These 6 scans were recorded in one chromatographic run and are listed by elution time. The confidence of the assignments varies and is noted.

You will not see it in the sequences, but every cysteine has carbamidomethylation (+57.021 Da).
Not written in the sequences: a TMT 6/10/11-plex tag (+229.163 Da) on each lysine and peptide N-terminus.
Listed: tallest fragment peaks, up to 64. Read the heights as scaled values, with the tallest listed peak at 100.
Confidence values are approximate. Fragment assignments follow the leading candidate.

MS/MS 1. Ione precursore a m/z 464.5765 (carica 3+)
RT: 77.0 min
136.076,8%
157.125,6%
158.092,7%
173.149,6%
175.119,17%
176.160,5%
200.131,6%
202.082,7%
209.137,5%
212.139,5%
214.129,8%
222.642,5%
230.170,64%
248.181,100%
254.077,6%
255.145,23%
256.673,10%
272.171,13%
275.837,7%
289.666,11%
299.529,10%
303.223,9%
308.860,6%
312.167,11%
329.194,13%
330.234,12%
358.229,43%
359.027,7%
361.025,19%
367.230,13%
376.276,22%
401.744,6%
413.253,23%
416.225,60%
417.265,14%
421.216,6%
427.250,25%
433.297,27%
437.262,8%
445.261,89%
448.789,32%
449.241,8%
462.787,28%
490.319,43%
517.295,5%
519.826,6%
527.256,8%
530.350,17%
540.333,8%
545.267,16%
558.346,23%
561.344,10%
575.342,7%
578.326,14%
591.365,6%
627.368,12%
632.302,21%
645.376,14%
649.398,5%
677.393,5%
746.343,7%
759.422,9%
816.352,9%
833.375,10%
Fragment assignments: y1 +R at 175.119; y2 +P at 272.171; y3 +G at 329.194; y4 +S at 416.225; y5 +E at 545.267; y6 +S at 632.302; y7 +N at 746.343; y8 +S at 833.375; b1 +Q at 358.229; b2 +S at 445.261; b3 +I at 558.346; b4 +S at 645.376; b5 +N at 759.422; y1-NH3 at 158.092; y2-NH3 at 255.145; y3-NH3 at 312.167; y5-H2O at 527.256; y8-NH3 at 816.352; b2-H2O at 427.250; b3-H2O at 540.333; b4-H2O at 627.368; a1 at 330.234; a2 at 417.265; a3 at 530.350; SN internal at 202.082; cleaved tag at 230.170
Proposed peptide: QSISNSESGPR with an M+1 precursor - firm

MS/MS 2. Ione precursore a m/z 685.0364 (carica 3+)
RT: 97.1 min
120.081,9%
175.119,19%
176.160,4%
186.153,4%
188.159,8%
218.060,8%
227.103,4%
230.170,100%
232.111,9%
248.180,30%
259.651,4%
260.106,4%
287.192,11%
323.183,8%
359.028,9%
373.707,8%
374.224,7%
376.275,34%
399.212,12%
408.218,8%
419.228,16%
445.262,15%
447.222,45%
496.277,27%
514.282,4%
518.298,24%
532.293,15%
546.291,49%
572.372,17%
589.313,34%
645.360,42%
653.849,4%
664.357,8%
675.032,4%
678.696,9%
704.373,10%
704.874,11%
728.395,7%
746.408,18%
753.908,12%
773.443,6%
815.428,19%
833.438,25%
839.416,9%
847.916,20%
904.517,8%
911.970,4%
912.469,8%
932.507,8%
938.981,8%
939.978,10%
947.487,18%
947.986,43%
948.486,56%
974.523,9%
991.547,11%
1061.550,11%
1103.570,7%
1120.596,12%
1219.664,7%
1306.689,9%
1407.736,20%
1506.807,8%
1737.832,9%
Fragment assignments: y1 +K at 376.275; y6 at 904.517; y7 +S at 991.547; y7^2+ at 496.277; y8 +E at 1120.596; y9 +V at 1219.664; y10 +S at 1306.689; y10^2+ at 653.849; y11 +T at 1407.736; y11^2+ at 704.373; y12 +V at 1506.807; y12^2+ at 753.908; b1 +G at 287.192; b2 +C at 447.222; b3 +V at 546.291; b4 +V at 645.360; b5 +T at 746.408; b6 +S at 833.438; b7 +V at 932.507; b8 +E at 1061.550; y3-NH3 at 572.372; y5-NH3 at 773.443; y7-NH3 at 974.523; y8-NH3 at 1103.570; b5-H2O at 728.395; b6-H2O at 815.428; a2 at 419.228; a3 at 518.298; p-H2O^3+ at 678.696; CV-CO internal at 232.111; CV internal at 260.106; cleaved tag at 230.170; y11^2+ iso1 at 704.874
Proposed peptide: GCVVTSVESNSNGRK with an M+1 precursor - firm

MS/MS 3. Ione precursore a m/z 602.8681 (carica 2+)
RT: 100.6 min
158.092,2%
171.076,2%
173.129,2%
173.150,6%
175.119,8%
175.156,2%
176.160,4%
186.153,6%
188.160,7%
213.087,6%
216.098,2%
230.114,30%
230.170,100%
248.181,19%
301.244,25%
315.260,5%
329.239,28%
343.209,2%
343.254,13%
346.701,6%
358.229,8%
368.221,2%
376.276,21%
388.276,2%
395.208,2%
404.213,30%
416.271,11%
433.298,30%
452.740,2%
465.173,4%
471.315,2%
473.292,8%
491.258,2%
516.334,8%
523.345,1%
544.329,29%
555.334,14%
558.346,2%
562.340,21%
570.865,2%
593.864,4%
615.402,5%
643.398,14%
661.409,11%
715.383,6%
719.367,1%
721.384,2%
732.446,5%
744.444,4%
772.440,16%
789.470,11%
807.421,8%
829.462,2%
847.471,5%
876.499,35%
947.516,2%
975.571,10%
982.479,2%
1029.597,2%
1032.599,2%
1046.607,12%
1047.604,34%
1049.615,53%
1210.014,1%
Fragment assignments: y1 +K at 376.276; y2 +G at 433.298; y3 +E at 562.340; y4 +V at 661.409; y5 +A at 732.446; y6 +G at 789.470; y7 +S at 876.499; b1 +V at 329.239; b2 +S at 416.271; b3 +G at 473.292; b4 +A at 544.329; b5 +V at 643.398; b6 +E at 772.440; b7 +G at 829.462; a1 at 301.244; a2 at 388.276; a4 at 516.334; a5 at 615.402; a6 at 744.444; p-H2O^2+ at 593.864; SGA internal at 216.098; cleaved tag at 230.170
Proposed peptide: VSGAVEGK - firm

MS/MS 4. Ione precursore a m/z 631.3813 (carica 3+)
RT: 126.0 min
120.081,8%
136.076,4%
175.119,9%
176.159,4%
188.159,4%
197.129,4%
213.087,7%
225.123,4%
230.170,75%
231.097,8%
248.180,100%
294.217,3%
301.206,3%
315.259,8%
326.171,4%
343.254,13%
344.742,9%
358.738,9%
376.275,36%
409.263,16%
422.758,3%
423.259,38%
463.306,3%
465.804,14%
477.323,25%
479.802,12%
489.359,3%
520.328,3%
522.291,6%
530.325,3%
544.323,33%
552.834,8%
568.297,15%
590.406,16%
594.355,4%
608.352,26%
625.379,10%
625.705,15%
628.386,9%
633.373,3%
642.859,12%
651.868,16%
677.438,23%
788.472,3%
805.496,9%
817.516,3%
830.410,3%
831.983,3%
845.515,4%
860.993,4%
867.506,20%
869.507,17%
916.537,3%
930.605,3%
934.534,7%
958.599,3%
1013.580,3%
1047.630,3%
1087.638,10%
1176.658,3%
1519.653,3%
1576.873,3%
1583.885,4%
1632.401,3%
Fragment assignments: y1 +K at 376.275; y2 +T at 477.323; y3 +L at 590.406; y4 +S at 677.438; y5 +Q at 805.496; y6 +E at 934.534; y7 +I at 1047.630; y8 +E at 1176.658; b1^2+ +K at 294.217; b2^2+ +E at 358.738; b3 +E at 845.515; b3^2+ at 423.259; b4 +I at 958.599; b4^2+ at 479.802; b5 +E at 1087.638; b5^2+ at 544.323; b6^2+ +Q at 608.352; b7^2+ +S at 651.868; y5-NH3 at 788.472; b7-H2O^2+ at 642.859; a3 at 817.516; a4 at 930.605; p-H2O^3+ at 625.379; p-NH3^3+ at 625.705; cleaved tag at 230.170
Proposed peptide: KEEIEQSLTK - firm

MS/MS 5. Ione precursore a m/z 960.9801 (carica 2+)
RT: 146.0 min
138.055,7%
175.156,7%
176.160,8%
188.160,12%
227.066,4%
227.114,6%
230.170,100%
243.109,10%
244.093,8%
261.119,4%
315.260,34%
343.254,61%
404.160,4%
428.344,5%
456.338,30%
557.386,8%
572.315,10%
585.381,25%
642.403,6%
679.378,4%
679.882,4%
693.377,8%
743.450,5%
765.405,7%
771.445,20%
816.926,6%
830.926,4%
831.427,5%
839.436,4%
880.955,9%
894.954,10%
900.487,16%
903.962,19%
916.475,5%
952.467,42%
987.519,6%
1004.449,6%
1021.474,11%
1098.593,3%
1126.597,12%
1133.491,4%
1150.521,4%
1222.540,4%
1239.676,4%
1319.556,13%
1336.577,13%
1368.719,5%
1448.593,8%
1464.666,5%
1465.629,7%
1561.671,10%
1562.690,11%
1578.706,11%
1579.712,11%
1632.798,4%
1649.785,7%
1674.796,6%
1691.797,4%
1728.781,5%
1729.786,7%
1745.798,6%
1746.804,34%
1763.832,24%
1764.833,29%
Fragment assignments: y2 +QN at 261.119; y9 at 1021.474; y10 +E at 1150.521; y12 +GE at 1336.577; y13 +E at 1465.629; y14 +L at 1578.706; b1 +L at 343.254; b2 +L at 456.338; b3 +E at 585.381; b4 +G at 642.403; b5 +E at 771.445; b6 +E at 900.487; b7 +S at 987.519; b8^2+ +R at 572.315; b10^2+ +LE at 693.377; b12^2+ +SG at 765.405; b13^2+ +M at 830.926; b14^2+ +Q at 894.954; y2-H2O at 243.109; y2-NH3 at 244.093; y9-NH3 at 1004.449; y10-NH3 at 1133.491; y12-NH3 at 1319.556; y13-NH3 at 1448.593; y14-NH3 at 1561.671; b8-NH3 at 1126.597; b9-NH3 at 1239.676; b10-NH3 at 1368.719; a1 at 315.260; a2 at 428.344; a3 at 557.386; a5 at 743.450; p-NH3^2+ at 952.467; SGMQ internal at 404.160; cleaved tag at 230.170; b13^2+ iso1 at 831.427; y14 iso1 at 1579.712
Proposed peptide: LLEGEESRLESGMQN - firm

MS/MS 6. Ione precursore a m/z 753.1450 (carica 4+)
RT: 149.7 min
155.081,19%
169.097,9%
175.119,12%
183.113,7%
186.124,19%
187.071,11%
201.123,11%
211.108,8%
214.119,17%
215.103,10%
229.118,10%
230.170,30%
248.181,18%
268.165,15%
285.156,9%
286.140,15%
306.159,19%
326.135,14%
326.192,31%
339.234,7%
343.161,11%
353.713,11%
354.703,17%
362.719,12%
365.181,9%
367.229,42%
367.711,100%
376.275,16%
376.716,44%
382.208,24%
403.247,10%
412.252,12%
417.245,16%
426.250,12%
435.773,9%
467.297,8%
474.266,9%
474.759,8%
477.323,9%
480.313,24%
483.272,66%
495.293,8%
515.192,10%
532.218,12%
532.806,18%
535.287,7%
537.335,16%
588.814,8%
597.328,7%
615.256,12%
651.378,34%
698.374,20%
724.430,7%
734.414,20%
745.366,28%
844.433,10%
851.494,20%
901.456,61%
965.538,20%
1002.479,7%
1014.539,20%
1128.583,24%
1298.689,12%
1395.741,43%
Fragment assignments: y1 +R at 175.119; y2 +M at 306.159; b1 +H at 367.229; b2 +L at 480.313; b3 +G at 537.335; b4 +N at 651.378; b4^2+ at 326.192; b5^2+ +T at 376.716; b6 +V at 851.494; b6^2+ at 426.250; b7 +N at 965.538; b7^2+ at 483.272; b8^2+ +V at 532.806; b9^2+ +E at 597.328; y4-NH3 at 532.218; b5-H2O at 734.414; b5-H2O^2+ at 367.711; b6-H2O^2+ at 417.245; b7-H2O^2+ at 474.266; b7-NH3^2+ at 474.759; b9-NH3^2+ at 588.814; a1 at 339.234; TV-H2O internal at 183.113; VN-CO internal at 186.124; DA internal at 187.071; TV internal at 201.123; VE-H2O internal at 211.108; VN internal at 214.119; VD internal at 215.103; VE internal at 229.118; LGN internal at 285.156; VDA internal at 286.140; NVE internal at 343.161; cleaved tag at 230.170
Proposed peptide: HLGNTVNVEVDAAP(+15.99)GLNLGVIMNEMR with an M+1 precursor - tentative; or HLGNTVNVEVDAAPGLNLGVIM(+15.99)NEMR with an M+1 precursor - speculative
Localization is not certain.

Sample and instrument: The sample was prepared from Homo sapiens. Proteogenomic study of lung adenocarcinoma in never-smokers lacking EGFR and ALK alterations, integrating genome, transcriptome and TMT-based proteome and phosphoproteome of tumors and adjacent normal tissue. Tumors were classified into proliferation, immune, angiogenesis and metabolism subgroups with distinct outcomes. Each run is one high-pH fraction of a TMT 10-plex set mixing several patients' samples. Recorded for this sample: material: lung tissue; clinical group: never-smoker lung adenocarcinoma without EGFR or ALK alteration; extract: tryptic peptides, high-pH reversed-phase fraction, global proteome; fraction: 19. Digestion: trypsin. For these measurements the instrument was Q Exactive and fragmentation was done by HCD.